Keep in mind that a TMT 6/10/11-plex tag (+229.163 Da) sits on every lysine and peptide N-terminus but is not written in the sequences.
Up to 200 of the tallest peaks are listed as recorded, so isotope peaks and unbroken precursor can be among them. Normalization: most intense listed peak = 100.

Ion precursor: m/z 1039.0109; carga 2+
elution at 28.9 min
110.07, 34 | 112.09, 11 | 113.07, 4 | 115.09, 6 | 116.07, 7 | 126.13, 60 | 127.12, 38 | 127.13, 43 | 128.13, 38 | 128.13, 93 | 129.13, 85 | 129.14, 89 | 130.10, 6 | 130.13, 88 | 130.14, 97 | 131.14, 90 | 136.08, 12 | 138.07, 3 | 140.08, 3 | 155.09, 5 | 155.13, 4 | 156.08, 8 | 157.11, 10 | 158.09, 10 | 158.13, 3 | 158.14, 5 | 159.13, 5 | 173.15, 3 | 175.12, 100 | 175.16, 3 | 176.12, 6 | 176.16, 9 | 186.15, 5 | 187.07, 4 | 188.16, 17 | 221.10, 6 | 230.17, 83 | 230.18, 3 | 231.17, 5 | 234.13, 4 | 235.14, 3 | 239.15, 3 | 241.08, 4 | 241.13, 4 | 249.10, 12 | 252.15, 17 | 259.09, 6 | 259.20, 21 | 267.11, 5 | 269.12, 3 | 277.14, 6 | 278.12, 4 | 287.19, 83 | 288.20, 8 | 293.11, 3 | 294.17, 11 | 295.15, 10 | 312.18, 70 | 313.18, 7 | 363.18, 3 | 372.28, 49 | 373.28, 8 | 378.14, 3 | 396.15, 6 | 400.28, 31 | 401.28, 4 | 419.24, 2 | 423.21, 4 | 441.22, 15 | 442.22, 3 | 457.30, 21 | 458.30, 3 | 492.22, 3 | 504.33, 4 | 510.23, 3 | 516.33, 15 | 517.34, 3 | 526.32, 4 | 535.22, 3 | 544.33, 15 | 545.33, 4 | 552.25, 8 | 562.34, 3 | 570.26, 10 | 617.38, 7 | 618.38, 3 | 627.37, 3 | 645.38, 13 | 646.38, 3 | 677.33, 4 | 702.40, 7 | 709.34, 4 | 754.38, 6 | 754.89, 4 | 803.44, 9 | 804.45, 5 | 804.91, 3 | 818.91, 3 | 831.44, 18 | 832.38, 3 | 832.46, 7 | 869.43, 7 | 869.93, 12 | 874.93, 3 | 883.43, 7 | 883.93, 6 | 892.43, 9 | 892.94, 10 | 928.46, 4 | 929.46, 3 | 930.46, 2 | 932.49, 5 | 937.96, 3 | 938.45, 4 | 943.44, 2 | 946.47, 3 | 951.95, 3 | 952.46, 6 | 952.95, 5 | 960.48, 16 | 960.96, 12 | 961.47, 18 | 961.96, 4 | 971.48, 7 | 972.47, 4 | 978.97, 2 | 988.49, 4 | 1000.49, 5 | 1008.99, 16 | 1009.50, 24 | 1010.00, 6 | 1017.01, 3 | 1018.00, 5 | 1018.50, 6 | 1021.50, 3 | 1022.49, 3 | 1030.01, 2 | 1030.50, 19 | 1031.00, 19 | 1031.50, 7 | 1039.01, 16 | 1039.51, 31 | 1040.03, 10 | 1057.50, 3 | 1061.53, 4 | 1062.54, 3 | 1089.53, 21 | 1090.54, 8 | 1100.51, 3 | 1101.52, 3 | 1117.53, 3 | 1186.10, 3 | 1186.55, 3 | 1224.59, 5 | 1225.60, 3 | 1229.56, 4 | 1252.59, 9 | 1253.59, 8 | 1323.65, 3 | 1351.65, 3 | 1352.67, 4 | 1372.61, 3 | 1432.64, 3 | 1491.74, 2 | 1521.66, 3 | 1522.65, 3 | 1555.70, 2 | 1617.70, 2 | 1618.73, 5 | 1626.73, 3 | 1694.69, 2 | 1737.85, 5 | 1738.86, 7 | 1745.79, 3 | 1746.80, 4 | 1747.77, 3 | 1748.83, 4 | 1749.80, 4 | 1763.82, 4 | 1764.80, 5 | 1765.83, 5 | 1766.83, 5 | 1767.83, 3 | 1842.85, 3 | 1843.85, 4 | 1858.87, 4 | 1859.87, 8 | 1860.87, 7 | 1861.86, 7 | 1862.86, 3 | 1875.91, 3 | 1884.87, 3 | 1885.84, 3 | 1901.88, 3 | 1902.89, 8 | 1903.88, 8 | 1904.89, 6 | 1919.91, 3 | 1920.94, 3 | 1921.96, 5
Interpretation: GIGSTGEEEYVREEHR (confidence 99%)
PTMs: only the fixed ones
Theoretical neutral mass: 2076.0075 Da
Bond coverage: 15 of 15
From protein: Dehydrin (KIW84_011009, A0A9D4YMF5)
Residues: 287-302
Species: Pisum sativum
Observed mass: 2076.007 Da
Order not fixed by the main ion series: none
Assignments:
110.07 H immonium
112.09 R-NH3 immonium
126.13 tag reporter
127.12 tag reporter
127.13 tag reporter
128.13 tag reporter
128.13 tag reporter
129.13 tag reporter
129.14 tag reporter
130.13 tag reporter
130.14 tag reporter
131.14 tag reporter
136.08 Y immonium
157.11 y1-H2O
158.09 y1-NH3
175.12 y1
176.12 y1 isotope
187.07 int(GE)
230.17 intact tag
231.17 intact tag isotope
241.08 int(EE-H2O)
249.10 int(EH-H2O)
259.09 int(EE)
259.20 a1
267.11 int(EH)
287.19 b1
288.20 b1 isotope
293.11 int(EY)
294.17 y2-H2O
295.15 y2-NH3
312.18 y2
313.18 y2 isotope
372.28 a2
373.28 a2 isotope
378.14 int(EEH-H2O)
396.15 int(EEH)
400.28 b2
401.28 b2 isotope
419.24 int(YVR)
423.21 y3-H2O
441.22 y3
442.22 y3 isotope
457.30 b3
458.30 b3 isotope
516.33 a4
517.34 a4 isotope
526.32 b4-H2O
544.33 b4
545.33 b4 isotope
552.25 y4-H2O
570.26 y4
617.38 a5
618.38 a5 isotope
627.37 b5-H2O
645.38 b5
646.38 b5 isotope
702.40 b6
709.34 y5-NH3
754.38 b12++
754.89 b12++ isotope
803.44 a7
804.45 a7 isotope
818.91 b13++
831.44 b7
883.43 b14++
883.93 b14++ isotope
932.49 a8
943.44 b15-NH3++
951.95 b15++
952.46 b15++ isotope
952.95 b15++ 2nd isotope
960.48 b8
971.48 y7-NH3
972.47 y7-NH3 isotope
988.49 y7
1030.01 precursor-H2O++
1030.50 precursor-NH3++
1031.00 precursor-NH3++ isotope
1031.50 precursor-NH3++ 2nd isotope
1039.01 precursor++
1039.51 precursor++ isotope
1061.53 a9
1062.54 a9 isotope
1089.53 b9
1090.54 b9 isotope
1100.51 y8-NH3
1101.52 y8-NH3 isotope
1117.53 y8
1224.59 a10
1225.60 a10 isotope
1229.56 y9-NH3
1252.59 b10
1253.59 b10 isotope
1351.65 b11
1352.67 b11 isotope
1432.64 y11
1737.85 a14
1738.86 a14 isotope
1748.83 b14-NH3
1765.83 b14
1766.83 b14 isotope
1767.83 b14 2nd isotope
1902.89 b15
1903.88 b15 isotope
1904.89 b15 2nd isotope

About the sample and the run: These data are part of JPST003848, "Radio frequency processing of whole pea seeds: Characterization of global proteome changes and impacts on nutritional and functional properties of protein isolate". Species sampled: Lathyrus oleraceus subsp. oleraceus. Sample conditions: material: seed protein isolate. Proteolysis was carried out with trypsin. Precursors were fragmented using HCD; instrument: Q Exactive.